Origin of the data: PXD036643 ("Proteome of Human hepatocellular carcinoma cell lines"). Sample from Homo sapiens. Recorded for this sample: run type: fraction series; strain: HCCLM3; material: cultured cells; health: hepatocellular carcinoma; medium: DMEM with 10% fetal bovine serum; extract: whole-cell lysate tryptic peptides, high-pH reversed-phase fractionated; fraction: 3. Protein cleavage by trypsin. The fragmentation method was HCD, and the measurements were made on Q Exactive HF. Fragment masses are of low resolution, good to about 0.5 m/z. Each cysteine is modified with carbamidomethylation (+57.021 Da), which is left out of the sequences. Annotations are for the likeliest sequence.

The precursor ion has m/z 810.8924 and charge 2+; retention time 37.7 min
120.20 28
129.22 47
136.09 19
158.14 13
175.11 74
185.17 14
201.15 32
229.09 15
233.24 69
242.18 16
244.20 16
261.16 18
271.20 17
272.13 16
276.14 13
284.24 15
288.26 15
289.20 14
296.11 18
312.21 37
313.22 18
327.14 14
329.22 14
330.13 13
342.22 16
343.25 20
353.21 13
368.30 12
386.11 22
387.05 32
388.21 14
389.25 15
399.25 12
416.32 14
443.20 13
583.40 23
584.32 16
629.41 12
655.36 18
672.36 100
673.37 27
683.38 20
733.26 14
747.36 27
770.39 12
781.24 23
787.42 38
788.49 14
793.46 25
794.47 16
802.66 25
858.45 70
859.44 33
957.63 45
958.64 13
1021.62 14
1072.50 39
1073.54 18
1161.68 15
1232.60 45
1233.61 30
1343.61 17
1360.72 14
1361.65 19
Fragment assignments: y1 +R (175.11), y2 +L (288.26), y3 +Q (416.32), y5 +QQ (672.36), y6 +D (787.42), y7 +A (858.45), y8 +V (957.63), y9 +D (1072.50), y10 +C (1232.60), y11 +Q (1360.72), b2 +FI (261.16), b3 +Q (389.25), y1-NH3 (158.14), y2-NH3 (271.20), y3-NH3 (399.25), y5-NH3 (655.36), y6-NH3 (770.39), y11-NH3 (1343.61), a2 (233.24), y5 iso1 (673.37), y6 iso1 (788.49), y7 iso1 (859.44), y8 iso1 (958.64), y9 iso1 (1073.54), y10 iso1 (1233.61)
Candidate: FIQCDVADQQQLR [99%]
Modifications: only the fixed ones; Elemental formula: C68H109N21O23S; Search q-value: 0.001; Source protein: 15-hydroxyprostaglandin dehydrogenase [NAD(+)] (HPGD, P15428); Precursor neutral mass: 1619.770 Da